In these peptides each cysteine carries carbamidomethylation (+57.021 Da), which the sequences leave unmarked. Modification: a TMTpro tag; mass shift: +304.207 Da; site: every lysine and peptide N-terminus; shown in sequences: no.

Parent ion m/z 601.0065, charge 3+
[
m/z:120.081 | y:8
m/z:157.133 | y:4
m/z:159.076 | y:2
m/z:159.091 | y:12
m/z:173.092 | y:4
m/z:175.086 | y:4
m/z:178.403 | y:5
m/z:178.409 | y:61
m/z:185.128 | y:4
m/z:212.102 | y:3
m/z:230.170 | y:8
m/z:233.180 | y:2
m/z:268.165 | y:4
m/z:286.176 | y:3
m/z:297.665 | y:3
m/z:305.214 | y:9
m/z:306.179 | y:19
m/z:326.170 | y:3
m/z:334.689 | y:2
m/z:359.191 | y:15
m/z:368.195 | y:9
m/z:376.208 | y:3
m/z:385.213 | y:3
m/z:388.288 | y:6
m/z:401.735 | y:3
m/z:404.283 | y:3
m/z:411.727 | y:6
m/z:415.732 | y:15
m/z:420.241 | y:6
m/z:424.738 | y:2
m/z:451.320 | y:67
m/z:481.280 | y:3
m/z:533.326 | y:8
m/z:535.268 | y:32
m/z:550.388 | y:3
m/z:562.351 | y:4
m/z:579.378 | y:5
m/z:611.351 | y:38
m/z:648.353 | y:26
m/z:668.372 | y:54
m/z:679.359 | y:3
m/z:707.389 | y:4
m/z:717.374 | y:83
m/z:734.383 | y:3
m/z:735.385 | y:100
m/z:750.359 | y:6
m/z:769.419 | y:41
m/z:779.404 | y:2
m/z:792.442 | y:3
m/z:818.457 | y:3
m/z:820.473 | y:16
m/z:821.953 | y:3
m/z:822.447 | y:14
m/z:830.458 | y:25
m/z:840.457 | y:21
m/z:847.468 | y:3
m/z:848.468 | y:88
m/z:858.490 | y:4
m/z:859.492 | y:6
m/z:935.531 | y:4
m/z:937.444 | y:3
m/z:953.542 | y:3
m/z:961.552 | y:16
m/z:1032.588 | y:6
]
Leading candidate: DDISILATGCK (confident)
Modifications: only the fixed ones | Molecular formula: C65[13C]14H135N15[15N]4O25S | Monoisotopic mass: 1799.9948 Da | Precursor error: +1.6 ppm | Share of listed intensity explained: 77% | Cleavages seen: 10 of 10 | Observed mass: 1799.998 Da
Identified fragments:
451.320  y1 +K
611.351  y2 +C
306.179  y2(2+)
668.372  y3 +G
334.689  y3(2+)
769.419  y4 +T
385.213  y4(2+)
840.457  y5 +A
953.542  y6 +L
420.241  b1 +D
535.268  b2 +D
648.353  b3 +I
735.385  b4 +S
848.468  b5 +I
961.552  b6 +L
1032.588  b7 +A
297.665  y2-17(2+)
376.208  y4-18(2+)
822.447  y5-18
411.727  y5-18(2+)
935.531  y6-18
717.374  b4-18
830.458  b5-18
707.389  a4
820.473  a5
157.133  internal-LA-28
159.076  internal-TG
173.092  internal-AT
185.128  internal-LA
268.165  internal-LAT-18
286.176  internal-LAT
305.214  cleaved tag

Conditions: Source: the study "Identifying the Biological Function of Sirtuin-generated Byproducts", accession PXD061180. Organism of origin: Homo sapiens. Sample details: strain: HCT116; material: cell lysate; extract: soluble fraction after 48-58 °C heat gradient; multiplexed treatments: water control, O-acetyl-ADP-ribose, ADP-ribose, nicotinamide, NAD, AMP (1 mM each). The protein sample was treated with trypsin for digestion. The instrument was Orbitrap Fusion Lumos, and the fragmentation method was HCD.